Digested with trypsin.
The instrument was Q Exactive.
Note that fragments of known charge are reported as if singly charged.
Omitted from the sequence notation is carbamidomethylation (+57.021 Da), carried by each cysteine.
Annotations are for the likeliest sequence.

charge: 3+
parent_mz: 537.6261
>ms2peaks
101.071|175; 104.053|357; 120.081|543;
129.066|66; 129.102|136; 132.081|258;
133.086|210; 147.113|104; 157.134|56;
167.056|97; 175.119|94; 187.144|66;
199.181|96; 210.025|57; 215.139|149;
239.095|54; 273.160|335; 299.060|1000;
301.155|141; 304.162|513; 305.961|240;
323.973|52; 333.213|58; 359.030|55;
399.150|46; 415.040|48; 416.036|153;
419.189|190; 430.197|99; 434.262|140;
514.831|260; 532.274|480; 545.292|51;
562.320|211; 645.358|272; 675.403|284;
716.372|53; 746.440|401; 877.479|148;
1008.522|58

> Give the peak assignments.
y1 = 147.113, y3 = 333.213, y4 = 434.262, y5 = 562.320, y6 = 675.403, y7 = 746.440, y8 = 877.479, y9 = 1008.522, b2 = 129.066, y1-H2O = 129.102, y5-NH3 = 545.292, a2 = 101.071, immonium M = 104.053, immonium F = 120.081

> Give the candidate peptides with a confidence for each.
GAFTLLMMAIQTSVK
Confidence: almost certain
Competing matches: -